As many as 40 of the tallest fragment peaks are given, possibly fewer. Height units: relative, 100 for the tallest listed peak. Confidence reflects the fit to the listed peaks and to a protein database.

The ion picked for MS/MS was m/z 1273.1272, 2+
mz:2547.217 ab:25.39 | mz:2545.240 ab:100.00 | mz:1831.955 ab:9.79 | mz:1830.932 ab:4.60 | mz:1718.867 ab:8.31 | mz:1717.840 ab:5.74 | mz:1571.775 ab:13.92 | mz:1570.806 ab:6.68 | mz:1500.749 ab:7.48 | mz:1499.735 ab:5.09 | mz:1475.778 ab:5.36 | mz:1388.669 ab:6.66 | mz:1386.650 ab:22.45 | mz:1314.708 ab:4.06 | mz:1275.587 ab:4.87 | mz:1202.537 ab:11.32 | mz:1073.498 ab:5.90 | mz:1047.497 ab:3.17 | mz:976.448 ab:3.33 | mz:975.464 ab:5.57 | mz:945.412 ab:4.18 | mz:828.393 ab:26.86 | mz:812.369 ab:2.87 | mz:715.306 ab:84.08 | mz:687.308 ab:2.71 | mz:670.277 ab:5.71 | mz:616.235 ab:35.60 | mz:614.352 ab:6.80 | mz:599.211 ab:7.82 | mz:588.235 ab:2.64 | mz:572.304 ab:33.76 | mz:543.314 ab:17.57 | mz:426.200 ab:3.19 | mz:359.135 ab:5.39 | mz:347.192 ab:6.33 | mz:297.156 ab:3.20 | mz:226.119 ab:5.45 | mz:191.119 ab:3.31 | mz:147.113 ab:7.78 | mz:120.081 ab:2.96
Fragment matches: 147.113 [y1] | 347.192 [y3] | 572.304 [y5] | 945.412 [y8] | 1073.498 [y9] | 1202.537 [y10] | 1386.650 [y12] | 1499.735 [y13] | 1570.806 [y14] | 1717.840 [y15] | 1830.932 [y16] | 616.235 [b5] | 715.306 [b6] | 828.393 [b7] | 975.464 [b8] | 812.369 [y7-H2O] | 599.211 [b5-NH3] | 687.308 [a6] | 2545.240 [prec] | 226.119 [int(PQ)] | 297.156 [int(PQA)] | 426.200 [int(EPQA)] | 120.081 [Imm-F] | 1500.749 [y13 isotope]
Proposed sequence: [Gln->pyro-Glu]-QEFNNVLFALLAEKDEEPQAEK
Reliability: high
Formula: C114H173N27O39; Precursor mass error: +0.6 ppm; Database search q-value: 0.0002; Protein match: Uncharacterized protein YccF (yccF, O34478)

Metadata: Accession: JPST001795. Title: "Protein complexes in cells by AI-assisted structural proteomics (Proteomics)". Sampled organism(s): Bacillus subtilis subsp. subtilis str. 168. Cells lysed with lysozyme and sonication, proteins precipitated with chloroform/methanol, reduced, alkylated with acrylamide and digested with LysC/trypsin, then cleaned on C18 StageTips; 90 min reversed-phase nanoLC on a Q Exactive HF with HCD. Recorded for this sample: strain: 168. Digestion was done with trypsin.